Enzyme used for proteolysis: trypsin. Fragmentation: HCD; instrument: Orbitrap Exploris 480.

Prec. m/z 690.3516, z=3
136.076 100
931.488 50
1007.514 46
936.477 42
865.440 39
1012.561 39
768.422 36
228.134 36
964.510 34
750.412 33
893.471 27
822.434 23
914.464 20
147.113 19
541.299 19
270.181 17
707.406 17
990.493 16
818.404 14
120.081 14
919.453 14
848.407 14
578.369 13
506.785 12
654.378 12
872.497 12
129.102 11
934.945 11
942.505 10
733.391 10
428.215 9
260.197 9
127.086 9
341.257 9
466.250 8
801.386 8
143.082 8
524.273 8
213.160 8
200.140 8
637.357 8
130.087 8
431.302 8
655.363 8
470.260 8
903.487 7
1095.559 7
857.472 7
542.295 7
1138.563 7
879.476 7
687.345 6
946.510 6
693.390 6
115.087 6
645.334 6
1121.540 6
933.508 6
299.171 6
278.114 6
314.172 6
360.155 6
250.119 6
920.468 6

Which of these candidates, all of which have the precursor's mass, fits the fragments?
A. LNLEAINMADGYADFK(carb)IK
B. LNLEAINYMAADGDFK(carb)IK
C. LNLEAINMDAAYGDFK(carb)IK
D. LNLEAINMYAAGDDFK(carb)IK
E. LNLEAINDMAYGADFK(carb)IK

B, LNLEAINYMAADGDFK(carb)IK. Counting the matched b and y ions gives 10 for A, 16 for B, 11 for C, 13 for D and 10 for E.

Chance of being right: 0.90
Annotation:
  136.076 immonium Y
  931.488 b8
  1007.514 y9
  936.477 y8
  865.440 y7
  768.422 b7
  228.134 b2
  750.412 y6
  914.464 b8-NH3
  147.113 y1
  541.299 b5
  990.493 y9-NH3
  120.081 immonium F
  919.453 y8-NH3
  848.407 y7-NH3
  578.369 y4
  654.378 b6
  129.102 y1-H2O
  733.391 y6-NH3
  428.215 internal NLEA
  260.197 y2
  143.082 internal AA
  524.273 b5-NH3
  200.140 a2
  637.357 b6-NH3
  130.087 y1-NH3
  431.302 y3
  470.260 b4
  903.487 a8
  1138.563 y10
  693.390 y5
  115.087 internal AA-CO
  1121.540 y10-NH3
  299.171 internal AIN
  278.114 internal NY
  314.172 internal LEA
  250.119 internal NY-CO